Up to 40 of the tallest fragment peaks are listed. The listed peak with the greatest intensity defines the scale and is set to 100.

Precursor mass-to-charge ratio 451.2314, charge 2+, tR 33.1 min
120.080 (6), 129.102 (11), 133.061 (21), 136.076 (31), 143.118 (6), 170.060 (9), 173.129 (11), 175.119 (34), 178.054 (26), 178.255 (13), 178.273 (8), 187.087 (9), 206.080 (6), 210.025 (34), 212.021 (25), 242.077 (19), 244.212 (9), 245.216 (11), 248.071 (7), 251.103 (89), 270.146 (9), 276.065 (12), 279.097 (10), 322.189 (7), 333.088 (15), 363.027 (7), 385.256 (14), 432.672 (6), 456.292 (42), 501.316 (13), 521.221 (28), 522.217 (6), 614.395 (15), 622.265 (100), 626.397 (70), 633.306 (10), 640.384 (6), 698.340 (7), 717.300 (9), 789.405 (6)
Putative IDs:
1. DC(+57.02)GIAPLR, probability 98%
Elemental formula: C37H64N12O12S; Matched intensity: 25%; Species: Mus musculus; Measured neutral mass: 900.448 Da; Order not fixed by the main ion series: D1-C2, P6-L7
Interpreted peaks:
* 175.119 = y1
* 385.256 = y3
* 456.292 = y4
* 626.397 = y6
* 276.065 = b2
* 333.088 = b3
* 248.071 = a2

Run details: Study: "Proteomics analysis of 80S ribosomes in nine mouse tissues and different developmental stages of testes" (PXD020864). The biological material was derived from Mus musculus. The sample: material: testis; time: 4 weeks postnatal; extract: 80S ribosome (monosome) proteins. Protease used: trypsin. Run on Orbitrap Fusion Lumos, fragmented with HCD.